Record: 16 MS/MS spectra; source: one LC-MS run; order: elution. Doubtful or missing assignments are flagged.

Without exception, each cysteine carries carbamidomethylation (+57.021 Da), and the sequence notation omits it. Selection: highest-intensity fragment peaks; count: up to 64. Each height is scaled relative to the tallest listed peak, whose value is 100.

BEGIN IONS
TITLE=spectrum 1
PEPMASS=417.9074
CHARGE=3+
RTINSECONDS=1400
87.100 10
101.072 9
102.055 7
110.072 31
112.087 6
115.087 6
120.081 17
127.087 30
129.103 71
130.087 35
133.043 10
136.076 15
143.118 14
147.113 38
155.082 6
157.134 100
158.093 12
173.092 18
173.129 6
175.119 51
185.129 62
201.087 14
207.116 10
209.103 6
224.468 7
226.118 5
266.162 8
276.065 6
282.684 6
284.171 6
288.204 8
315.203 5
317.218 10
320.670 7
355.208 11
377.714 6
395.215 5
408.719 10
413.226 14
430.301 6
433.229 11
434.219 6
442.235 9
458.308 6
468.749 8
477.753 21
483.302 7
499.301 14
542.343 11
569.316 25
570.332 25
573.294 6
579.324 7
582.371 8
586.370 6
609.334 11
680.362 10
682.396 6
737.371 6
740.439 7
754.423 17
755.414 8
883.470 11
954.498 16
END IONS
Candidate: LAIAEGDVKAHK
Match probability: 0.99
Peak identities: 102.055 immonium E; 110.072 immonium H; 129.103 y1-H2O; 130.087 y1-NH3; 147.113 y1; 157.134 a2; 173.092 internal AE-CO; 185.129 b2; 201.087 internal AE; 209.103 internal AH; 266.162 y2-H2O; 284.171 y2; 355.208 y3; 377.714 y7++; 433.229 y8-H2O++; 442.235 y8++; 468.749 y9-H2O++; 477.753 y9++; 483.302 y4; 582.371 y5; 754.423 y7; 883.470 y8; 954.498 y9

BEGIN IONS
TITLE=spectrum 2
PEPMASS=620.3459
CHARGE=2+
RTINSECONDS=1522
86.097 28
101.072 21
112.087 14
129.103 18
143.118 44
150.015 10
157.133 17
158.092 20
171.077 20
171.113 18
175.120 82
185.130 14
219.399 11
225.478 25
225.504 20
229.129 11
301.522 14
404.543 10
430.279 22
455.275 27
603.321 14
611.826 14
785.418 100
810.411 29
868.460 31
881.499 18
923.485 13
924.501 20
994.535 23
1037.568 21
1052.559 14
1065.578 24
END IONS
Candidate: GLQRPEEIAAR
Match probability: 0.99
Peak identities: 86.097 immonium L/I; 101.072 immonium Q; 112.087 immonium R-NH3; 143.118 a2; 157.133 internal IA-CO; 158.092 y1-NH3; 171.113 b2; 175.120 y1; 185.130 internal IA; 229.129 y2-NH3; 430.279 y4; 455.275 b4; 611.826 parent-NH3++; 785.418 y7; 810.411 b7; 924.501 y8-NH3; 994.535 b9; 1052.559 y9-NH3; 1065.578 b10

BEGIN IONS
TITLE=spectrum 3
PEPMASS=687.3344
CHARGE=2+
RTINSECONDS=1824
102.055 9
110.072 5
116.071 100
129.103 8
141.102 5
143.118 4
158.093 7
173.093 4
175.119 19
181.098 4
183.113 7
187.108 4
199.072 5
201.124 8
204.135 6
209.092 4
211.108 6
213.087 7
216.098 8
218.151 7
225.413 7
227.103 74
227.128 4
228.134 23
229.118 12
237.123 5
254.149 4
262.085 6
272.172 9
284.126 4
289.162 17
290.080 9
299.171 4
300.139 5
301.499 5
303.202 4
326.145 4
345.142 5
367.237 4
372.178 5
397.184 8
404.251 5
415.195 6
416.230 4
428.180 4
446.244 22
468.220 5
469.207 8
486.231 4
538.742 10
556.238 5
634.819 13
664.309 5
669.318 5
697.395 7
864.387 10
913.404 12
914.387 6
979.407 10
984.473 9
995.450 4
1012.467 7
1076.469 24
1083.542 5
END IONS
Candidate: AGNTAASQETVVEP
Match probability: 0.60
Peak identities: 102.055 immonium E; 116.071 y1; 227.103 y2-H2O; 326.145 b4-H2O; 345.142 internal SQE; 397.184 b5-H2O; 415.195 b5; 468.220 b6-H2O; 469.207 b6-NH3; 486.231 b6; 556.238 b7-NH3; 913.404 b10-H2O; 914.387 b10-NH3; 1012.467 b11-H2O
Apparently also in the isolation window: LNAPDAEQMTER/2 at m/z 687.82, with 175.119 y1; 228.134 b2; 299.171 b3; 664.309 y5; 864.387 y7; 1076.469 y9

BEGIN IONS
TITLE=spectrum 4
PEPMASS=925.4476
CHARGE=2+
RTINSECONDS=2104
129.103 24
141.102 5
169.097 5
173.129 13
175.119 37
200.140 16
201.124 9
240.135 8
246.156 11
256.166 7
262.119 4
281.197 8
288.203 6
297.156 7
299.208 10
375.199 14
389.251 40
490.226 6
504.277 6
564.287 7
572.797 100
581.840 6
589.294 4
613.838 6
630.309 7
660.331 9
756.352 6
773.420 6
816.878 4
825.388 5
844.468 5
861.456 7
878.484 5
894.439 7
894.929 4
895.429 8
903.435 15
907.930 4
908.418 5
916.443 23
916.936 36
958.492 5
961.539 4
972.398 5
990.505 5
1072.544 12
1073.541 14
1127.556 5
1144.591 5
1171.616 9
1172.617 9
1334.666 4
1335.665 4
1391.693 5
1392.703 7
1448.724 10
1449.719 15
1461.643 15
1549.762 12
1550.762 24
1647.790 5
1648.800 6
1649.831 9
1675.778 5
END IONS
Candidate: TVFNEDHEAFRDTIR
Match probability: 0.99
Peak identities: 173.129 a2; 175.119 y1; 201.124 b2; 262.119 internal FN; 288.203 y2; 389.251 y3; 490.226 internal VFNE; 504.277 y4; 564.287 y9-NH3++; 572.797 y9++; 630.309 y10++; 816.878 y13-NH3++; 825.388 y13++; 861.456 y7-NH3; 878.484 y7; 916.443 parent-H2O++; 916.936 parent-NH3++; 972.398 b8; 990.505 y8-NH3; 1127.556 y9-NH3; 1144.591 y9; 1461.643 b12; 1675.778 b14

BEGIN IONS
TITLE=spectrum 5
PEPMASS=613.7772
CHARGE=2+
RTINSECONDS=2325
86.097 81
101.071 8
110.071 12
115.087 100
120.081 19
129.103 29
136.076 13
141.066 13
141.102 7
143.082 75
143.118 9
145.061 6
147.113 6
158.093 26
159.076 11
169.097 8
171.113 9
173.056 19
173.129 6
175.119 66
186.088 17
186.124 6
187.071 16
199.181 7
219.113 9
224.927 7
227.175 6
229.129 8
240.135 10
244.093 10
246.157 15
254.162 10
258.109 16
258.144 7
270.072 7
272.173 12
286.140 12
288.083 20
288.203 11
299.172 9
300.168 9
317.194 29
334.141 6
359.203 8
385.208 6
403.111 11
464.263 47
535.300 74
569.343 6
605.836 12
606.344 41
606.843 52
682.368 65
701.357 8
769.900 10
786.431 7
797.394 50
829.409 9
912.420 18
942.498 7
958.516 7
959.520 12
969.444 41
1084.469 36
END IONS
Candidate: AADGDDFAFAAR
Match probability: 0.99
Peak identities: 115.087 a2; 120.081 immonium F; 143.082 b2; 158.093 y1-NH3; 159.076 internal AD-CO; 175.119 y1; 187.071 internal AD; 219.113 internal FA; 229.129 y2-NH3; 244.093 internal ADG; 246.157 y2; 258.109 b3; 288.083 internal DGD; 300.168 y3-NH3; 317.194 y3; 334.141 internal DFA; 403.111 internal DGDD; 464.263 y4; 535.300 y5; 682.368 y6; 797.394 y7; 912.420 y8; 969.444 y9; 1084.469 y10
Apparently also in the isolation window: DGLLQQVDSPR/2 at m/z 614.32, with 173.056 b2; 272.173 y2; 286.140 b3; 359.203 y3; 701.357 y6; 942.498 y8

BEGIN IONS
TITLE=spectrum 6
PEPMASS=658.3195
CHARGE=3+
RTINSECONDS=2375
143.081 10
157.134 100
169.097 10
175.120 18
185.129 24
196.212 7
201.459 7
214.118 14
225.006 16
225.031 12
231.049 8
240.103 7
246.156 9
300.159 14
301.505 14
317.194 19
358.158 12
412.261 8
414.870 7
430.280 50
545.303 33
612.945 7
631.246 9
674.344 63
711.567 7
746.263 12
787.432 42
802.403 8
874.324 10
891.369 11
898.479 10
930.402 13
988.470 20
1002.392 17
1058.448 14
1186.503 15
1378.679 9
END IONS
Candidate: AISEGHGYDQQLEDLAAR
Match probability: 0.99
Peak identities: 143.081 internal AA; 157.134 a2; 175.120 y1; 185.129 b2; 246.156 y2; 317.194 y3; 358.158 internal LED; 430.280 y4; 545.303 y5; 674.344 y6; 787.432 y7; 898.479 y8-NH3; 930.402 b9; 1058.448 b10; 1186.503 b11; 1378.679 y12

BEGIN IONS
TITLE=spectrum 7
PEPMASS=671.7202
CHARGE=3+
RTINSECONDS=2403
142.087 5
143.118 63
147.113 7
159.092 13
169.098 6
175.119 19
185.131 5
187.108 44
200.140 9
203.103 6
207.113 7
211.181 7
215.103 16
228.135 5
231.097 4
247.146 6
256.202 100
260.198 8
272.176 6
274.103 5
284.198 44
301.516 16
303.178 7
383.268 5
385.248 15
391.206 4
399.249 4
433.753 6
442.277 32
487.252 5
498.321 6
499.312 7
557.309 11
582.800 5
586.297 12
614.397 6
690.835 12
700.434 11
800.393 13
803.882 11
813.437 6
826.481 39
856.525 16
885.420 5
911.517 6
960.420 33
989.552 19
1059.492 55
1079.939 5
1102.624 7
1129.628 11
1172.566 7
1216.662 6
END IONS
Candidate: RGGKVWINIYPDRPLTK
Match probability: 0.90
Peak identities: 147.113 y1; 159.092 immonium W; 399.249 b4; 498.321 b5; 614.397 y5; 826.481 y7; 911.517 b8; 989.552 y8; 1102.624 y9; 1216.662 y10

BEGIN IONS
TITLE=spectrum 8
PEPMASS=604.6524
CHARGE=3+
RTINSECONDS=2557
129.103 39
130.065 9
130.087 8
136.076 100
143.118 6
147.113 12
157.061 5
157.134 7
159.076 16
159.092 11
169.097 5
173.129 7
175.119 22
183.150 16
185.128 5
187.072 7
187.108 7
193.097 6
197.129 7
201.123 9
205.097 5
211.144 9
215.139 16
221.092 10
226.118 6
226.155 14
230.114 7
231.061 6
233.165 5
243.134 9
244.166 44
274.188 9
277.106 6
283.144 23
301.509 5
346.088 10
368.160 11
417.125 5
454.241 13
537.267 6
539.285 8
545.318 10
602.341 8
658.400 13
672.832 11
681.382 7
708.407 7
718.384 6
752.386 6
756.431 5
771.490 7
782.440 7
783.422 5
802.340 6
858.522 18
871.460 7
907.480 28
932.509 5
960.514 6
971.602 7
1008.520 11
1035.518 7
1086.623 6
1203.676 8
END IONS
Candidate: TGVPILMDNPKEVGADR
Match probability: 0.90
Peak identities: 159.076 b2; 175.119 y1; 672.832 y12++; 871.460 y8

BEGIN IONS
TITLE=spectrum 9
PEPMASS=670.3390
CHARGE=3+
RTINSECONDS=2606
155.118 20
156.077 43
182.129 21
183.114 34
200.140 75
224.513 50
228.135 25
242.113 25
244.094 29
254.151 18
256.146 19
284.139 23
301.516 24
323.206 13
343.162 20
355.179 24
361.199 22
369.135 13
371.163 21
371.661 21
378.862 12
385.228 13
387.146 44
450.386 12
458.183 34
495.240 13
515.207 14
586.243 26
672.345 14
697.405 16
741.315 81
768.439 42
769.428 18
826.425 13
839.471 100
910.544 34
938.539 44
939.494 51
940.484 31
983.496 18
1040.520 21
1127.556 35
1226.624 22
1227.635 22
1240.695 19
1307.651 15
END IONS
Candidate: LLRDQAAAVTASAPWACAH
Match probability: 0.90
Peak identities: 156.077 y1; 355.179 internal APW; 369.135 y3-H2O; 371.163 y6++; 387.146 y3; 458.183 y4; 515.207 internal PWAC; 586.243 internal PWACA; 697.405 b6; 741.315 y6; 768.439 b7; 839.471 b8; 910.544 a9; 938.539 b9

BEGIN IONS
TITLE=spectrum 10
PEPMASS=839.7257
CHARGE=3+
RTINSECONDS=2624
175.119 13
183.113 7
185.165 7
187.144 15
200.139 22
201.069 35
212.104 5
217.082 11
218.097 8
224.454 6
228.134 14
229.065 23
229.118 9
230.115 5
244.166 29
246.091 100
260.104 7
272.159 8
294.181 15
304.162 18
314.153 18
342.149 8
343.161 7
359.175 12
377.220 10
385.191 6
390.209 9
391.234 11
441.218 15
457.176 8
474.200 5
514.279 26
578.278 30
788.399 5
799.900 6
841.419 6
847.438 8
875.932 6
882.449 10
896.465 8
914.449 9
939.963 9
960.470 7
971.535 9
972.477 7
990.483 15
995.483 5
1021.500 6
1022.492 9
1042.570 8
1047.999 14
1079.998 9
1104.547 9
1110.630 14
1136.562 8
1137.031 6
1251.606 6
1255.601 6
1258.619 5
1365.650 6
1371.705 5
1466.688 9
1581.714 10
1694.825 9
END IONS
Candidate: MNLDTDTQYAFTRPVADHM(ox)FK
Match probability: 0.90
Peak identities: 218.097 a2; 229.065 b2-NH3; 246.091 b2; 294.181 y2; 342.149 b3-NH3; 343.161 internal NLD; 359.175 b3; 377.220 y3-CH4SO; 441.218 y3; 457.176 b4-NH3; 474.200 b4; 514.279 y4-CH4SO; 578.278 y4; 799.900 y13++; 882.449 y15-CH4SO++; 896.465 y8-CH4SO; 914.449 y15++; 960.470 y8; 990.483 y17-CH4SO++; 1022.492 y17++; 1047.999 y18-CH4SO++; 1079.998 y18++

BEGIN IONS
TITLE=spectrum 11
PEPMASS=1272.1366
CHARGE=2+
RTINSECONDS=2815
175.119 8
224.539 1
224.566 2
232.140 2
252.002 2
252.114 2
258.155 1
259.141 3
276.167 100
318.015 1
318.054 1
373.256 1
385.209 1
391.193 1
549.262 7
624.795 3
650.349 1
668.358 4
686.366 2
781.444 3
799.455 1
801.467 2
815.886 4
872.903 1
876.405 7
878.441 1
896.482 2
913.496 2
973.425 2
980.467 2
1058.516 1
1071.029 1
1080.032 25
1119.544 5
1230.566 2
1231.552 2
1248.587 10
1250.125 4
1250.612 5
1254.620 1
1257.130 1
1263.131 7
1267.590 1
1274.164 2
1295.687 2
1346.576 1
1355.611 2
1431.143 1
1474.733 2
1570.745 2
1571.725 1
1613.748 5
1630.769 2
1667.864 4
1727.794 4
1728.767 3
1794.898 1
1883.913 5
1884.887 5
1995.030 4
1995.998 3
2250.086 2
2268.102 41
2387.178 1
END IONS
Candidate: LGVDSLTINPGLDESRPTESADTR
Match probability: 0.90
Peak identities: 175.119 y1; 258.155 y2-H2O; 259.141 y2-NH3; 276.167 y2; 385.209 b4; 391.193 y3; 549.262 y5; 668.358 b7-H2O; 686.366 b7; 781.444 b8-H2O; 799.455 b8; 815.886 y15++; 872.903 y16++; 876.405 y8; 896.482 b9-NH3; 913.496 b9; 1071.029 y20-H2O++; 1080.032 y20++; 1119.544 y10; 1230.566 y11-H2O; 1231.552 y11-NH3; 1248.587 y11; 1263.131 parent-H2O++; 1295.687 b13; 1346.576 y12-NH3; 1613.748 y15-NH3; 1630.769 y15; 1667.864 b16; 1727.794 y16-NH3; 2250.086 b22-H2O; 2268.102 b22

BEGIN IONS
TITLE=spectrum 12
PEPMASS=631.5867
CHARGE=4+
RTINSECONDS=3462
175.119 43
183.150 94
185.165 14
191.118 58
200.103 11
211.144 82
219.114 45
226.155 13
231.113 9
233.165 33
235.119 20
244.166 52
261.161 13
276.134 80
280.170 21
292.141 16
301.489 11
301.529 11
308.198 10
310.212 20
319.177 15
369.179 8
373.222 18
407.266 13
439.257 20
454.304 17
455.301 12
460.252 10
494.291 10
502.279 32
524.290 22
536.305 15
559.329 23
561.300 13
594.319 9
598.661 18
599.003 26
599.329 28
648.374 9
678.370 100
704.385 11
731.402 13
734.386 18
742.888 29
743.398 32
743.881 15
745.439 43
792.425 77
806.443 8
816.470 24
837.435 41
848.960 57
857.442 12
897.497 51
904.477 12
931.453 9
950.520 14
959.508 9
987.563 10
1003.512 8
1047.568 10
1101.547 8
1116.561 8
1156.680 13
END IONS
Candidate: FAGAFLFDTPHYGIAVAPGHPIPK
Match probability: 0.90
Peak identities: 191.118 a2; 200.103 internal AGA; 219.114 b2; 226.155 y2-H2O; 244.166 y2; 276.134 b3; 292.141 internal PGH; 308.198 internal PIP; 373.222 y7++; 454.304 y4; 502.279 internal PGHPI; 599.329 internal PGHPIP; 648.374 y6; 745.439 y7; 816.470 y8; 1156.680 y12

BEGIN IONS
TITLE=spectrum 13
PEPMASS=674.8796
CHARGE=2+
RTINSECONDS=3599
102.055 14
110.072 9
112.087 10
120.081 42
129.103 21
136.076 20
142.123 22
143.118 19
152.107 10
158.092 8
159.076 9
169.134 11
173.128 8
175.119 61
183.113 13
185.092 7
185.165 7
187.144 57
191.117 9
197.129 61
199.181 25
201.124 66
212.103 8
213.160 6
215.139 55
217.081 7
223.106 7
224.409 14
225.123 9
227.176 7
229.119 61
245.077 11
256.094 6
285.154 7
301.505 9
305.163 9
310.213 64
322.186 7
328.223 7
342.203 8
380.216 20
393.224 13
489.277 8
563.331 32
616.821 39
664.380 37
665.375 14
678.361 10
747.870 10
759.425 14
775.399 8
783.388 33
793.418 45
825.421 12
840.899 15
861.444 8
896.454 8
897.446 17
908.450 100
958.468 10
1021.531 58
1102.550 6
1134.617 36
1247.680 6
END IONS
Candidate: LTLLDETGIAFR
Match probability: 0.99
Peak identities: 102.055 immonium E; 112.087 immonium R-NH3; 120.081 immonium F; 158.092 y1-NH3; 159.076 internal TG; 175.119 y1; 187.144 a2; 197.129 b2-H2O; 199.181 internal LL-CO; 201.124 internal LD-CO; 215.139 b2; 217.081 internal DE-CO; 227.176 internal LL; 229.119 internal LD; 245.077 internal DE; 305.163 y2-NH3; 310.213 b3-H2O; 322.186 y2; 328.223 b3; 342.203 internal LLD; 393.224 y3; 563.331 y5; 664.380 y6; 793.418 y7; 908.450 y8; 1021.531 y9; 1134.617 y10

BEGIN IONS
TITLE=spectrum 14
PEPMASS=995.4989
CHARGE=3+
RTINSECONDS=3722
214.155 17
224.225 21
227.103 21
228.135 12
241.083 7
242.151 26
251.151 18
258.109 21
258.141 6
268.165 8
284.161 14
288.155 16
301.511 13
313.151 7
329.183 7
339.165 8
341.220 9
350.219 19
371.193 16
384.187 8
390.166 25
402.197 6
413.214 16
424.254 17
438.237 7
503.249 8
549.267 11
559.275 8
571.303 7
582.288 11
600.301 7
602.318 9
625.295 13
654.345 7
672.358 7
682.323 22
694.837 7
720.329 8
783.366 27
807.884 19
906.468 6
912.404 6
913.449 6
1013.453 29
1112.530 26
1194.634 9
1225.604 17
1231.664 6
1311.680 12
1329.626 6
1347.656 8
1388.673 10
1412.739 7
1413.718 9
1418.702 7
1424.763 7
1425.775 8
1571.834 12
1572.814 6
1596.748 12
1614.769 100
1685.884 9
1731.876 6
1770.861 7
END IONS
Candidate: TSLQELTAAEGLGVPEYLVTETGPDHEK
Match probability: 0.90
Peak identities: 214.155 internal LQ-CO; 227.103 internal PE; 228.135 internal GLG; 242.151 internal LQ; 258.109 internal QE; 258.141 y2-H2O; 284.161 b3-H2O; 313.151 y5++; 329.183 internal SLQ; 371.193 internal LQE; 390.166 internal PEY; 413.214 y3; 503.249 internal PEYL; 559.275 b5; 602.318 internal PEYLV; 625.295 y5; 654.345 b6-H2O; 672.358 b6; 682.323 y6; 694.837 y12++; 783.366 y7; 807.884 y14++; 912.404 y8; 1013.453 y9; 1112.530 y10; 1225.604 y11; 1388.673 y12; 1596.748 y14-H2O; 1614.769 y14; 1770.861 y16

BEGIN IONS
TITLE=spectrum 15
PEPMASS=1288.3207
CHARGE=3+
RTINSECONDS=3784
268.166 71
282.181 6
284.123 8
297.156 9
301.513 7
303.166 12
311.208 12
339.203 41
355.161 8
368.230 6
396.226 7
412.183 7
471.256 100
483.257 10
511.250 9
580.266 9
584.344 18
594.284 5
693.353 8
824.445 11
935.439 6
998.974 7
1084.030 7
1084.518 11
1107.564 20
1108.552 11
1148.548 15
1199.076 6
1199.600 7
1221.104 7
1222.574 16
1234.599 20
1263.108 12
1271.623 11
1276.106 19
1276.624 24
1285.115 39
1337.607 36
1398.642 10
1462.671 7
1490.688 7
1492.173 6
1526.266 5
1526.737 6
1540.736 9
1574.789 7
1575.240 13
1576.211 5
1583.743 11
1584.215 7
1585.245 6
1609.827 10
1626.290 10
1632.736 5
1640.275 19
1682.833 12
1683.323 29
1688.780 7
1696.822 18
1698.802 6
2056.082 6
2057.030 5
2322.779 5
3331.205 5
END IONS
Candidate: RFVNVYVNDDDVRFEQGLETATPEGAGVSIIPAVAGG
Match probability: 0.90
Peak identities: 268.166 internal PAV; 282.181 internal IPA; 284.123 internal PEG; 303.166 y4; 339.203 internal PAVA; 355.161 internal PEGA; 396.226 internal PAVAG; 412.183 internal PEGAG; 471.256 y6; 511.250 internal PEGAGV; 584.344 y7; 998.974 b16++; 1084.030 b18++; 1107.564 b9; 1148.548 b19++; 1199.076 b20++; 1222.574 b10; 1234.599 b21++; 1276.106 b22-H2O++; 1276.624 b22-NH3++; 1285.115 b22++; 1337.607 b11; 1490.688 b27++; 1574.789 b13-H2O; 1575.240 b29-NH3++; 1583.743 b29++; 1640.275 b30++; 1696.822 b31++

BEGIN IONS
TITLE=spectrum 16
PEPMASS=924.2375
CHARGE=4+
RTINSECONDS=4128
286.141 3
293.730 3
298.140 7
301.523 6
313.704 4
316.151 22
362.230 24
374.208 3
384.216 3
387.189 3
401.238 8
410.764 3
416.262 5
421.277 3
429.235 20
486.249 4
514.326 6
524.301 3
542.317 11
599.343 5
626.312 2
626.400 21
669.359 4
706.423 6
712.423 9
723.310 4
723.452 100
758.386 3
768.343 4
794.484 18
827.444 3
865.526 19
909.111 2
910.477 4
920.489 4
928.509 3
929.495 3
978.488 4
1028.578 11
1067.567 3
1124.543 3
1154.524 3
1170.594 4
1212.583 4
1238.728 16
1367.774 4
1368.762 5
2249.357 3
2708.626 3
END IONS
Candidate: LSDLIGLDTVASVADSMYAEFKEPLYAAPPLLQR
Match probability: 0.90
Peak identities: 286.141 internal GLD; 298.140 b3-H2O; 313.704 y5++; 316.151 b3; 362.230 y6++; 374.208 internal PLY; 387.189 internal GLDT; 401.238 a4; 416.262 y3; 429.235 b4; 514.326 a5; 524.301 b5-H2O; 542.317 b5; 599.343 b6; 626.400 y5; 669.359 y17+++; 706.423 y6-NH3; 712.423 b7; 723.452 y6; 794.484 y7; 827.444 b8; 865.526 y8; 910.477 b9-H2O; 928.509 b9; 1028.578 y9; 1238.728 y11; 1367.774 y12

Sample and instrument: Taxon: Streptomyces peucetius subsp. caesius. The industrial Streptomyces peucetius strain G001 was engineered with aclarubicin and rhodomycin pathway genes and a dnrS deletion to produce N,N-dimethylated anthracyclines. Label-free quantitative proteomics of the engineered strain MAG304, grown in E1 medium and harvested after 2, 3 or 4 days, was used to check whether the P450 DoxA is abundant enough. Digested with trypsin. Spectra were recorded on Q Exactive HF using HCD fragmentation.